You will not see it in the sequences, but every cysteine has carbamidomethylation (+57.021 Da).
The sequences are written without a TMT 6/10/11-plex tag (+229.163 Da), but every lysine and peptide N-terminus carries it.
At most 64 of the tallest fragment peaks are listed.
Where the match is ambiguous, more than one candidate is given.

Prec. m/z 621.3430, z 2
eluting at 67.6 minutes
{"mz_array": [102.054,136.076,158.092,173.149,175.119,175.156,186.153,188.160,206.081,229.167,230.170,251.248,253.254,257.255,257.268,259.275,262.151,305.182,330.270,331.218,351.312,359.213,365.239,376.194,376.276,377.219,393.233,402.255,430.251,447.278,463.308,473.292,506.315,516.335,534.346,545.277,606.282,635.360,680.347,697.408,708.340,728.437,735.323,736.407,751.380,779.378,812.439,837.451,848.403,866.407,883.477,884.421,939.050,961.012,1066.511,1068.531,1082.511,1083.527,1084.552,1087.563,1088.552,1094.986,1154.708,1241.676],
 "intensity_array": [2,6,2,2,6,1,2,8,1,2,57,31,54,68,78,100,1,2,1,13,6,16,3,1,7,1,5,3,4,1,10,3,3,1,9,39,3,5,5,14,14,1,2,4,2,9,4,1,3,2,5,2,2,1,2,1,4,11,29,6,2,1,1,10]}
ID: EADYASK
How sure: high
Mods: only the fixed ones
Chemical formula: C49[13C]8H90N10[15N]2O18
Calculated mass: 1240.6705 Da
Error: +0.8 ppm
Intensity explained: 34%
Cleavages seen: 6 of 6
Species: Mytilus galloprovincialis
Neutral mass: 1240.671 Da
What each peak is: E immonium at 102.054; Y immonium at 136.076; intact tag at 230.170; a1 at 331.218; b1 at 359.213; y1 at 376.276; a2 at 402.255; b2 at 430.251; y2 at 463.308; y3-H2O at 516.335; y3 at 534.346; b3 at 545.277; a4 at 680.347; y4 at 697.408; b4 at 708.340; a5 at 751.380; b5 at 779.378; y5 at 812.439; b6-H2O at 848.403; b6 at 866.407; y6 at 883.477; p at 1241.676

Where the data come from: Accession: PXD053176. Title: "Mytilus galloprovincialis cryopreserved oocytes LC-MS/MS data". Species of origin: Mytilus galloprovincialis. Recorded for this sample: material: oocytes; multiplexed conditions: seawater control, DMSO 1.5 M, ethylene glycol 1.5 M, each cryoprotectant with flash freezing or monitored slow freezing; fraction: 2. Peptides were generated by digestion with trypsin. Mass spectrometer used: LTQ Orbitrap Elite.